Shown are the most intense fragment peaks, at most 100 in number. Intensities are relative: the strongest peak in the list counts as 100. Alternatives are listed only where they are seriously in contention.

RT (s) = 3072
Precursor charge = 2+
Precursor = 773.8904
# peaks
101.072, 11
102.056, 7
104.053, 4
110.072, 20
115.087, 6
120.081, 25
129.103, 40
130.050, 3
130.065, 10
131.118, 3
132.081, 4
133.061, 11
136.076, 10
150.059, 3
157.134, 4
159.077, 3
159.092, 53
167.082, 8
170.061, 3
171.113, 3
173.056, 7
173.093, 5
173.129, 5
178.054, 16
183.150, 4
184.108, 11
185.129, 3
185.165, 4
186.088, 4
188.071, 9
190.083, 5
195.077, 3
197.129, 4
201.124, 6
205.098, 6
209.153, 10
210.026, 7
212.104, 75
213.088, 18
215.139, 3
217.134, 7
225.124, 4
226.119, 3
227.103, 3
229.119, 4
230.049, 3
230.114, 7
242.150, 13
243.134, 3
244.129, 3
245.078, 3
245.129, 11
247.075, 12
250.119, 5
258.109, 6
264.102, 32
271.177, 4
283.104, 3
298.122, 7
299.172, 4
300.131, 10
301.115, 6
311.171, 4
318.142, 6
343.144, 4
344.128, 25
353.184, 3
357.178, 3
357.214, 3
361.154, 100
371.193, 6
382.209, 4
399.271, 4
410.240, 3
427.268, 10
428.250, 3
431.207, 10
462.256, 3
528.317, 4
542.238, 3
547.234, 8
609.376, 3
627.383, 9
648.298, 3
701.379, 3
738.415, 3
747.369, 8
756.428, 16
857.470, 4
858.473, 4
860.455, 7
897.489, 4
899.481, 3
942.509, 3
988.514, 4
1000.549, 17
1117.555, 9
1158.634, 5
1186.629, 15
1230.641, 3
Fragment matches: 150.06 (y1); 264.10 (y2); 361.15 (y3); 547.23 (y4); 271.18 (b3); 427.27 (b5); 528.32 (b6); 627.38 (b7); 756.43 (b8); 1000.55 (b10); 1186.63 (b11); 247.08 (y2-NH3); 343.14 (y3-H2O); 344.13 (y3-NH3); 311.17 (b4-NH3); 410.24 (b5-NH3); 609.38 (b7-H2O); 738.42 (b8-H2O); 399.27 (a5); 1158.63 (a11); 299.17 (int(AAGV)); 357.21 (int(GVTV)); 431.21 (int(PFW)); 102.06 (E immonium); 104.05 (M immonium); 120.08 (F immonium); 159.09 (W immonium)
Possible identities:
1. KAAGVTVEPFWPNM: 99%
Modifications: none
Theoretical neutral mass: 1545.7650 Da
Precursor mass error: +0.8 ppm
Bond coverage: 9 of 13
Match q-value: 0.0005
Termini: one end was not made by the enzyme

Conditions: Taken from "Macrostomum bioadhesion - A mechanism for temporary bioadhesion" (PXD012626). Species of origin: Macrostomum lignano. Conditions of this sample: strain: DV1; material: tail tissue; extract: deglycosylated. Proteins were digested with Lys-N. Spectra from Q Exactive, fragmentation method HCD.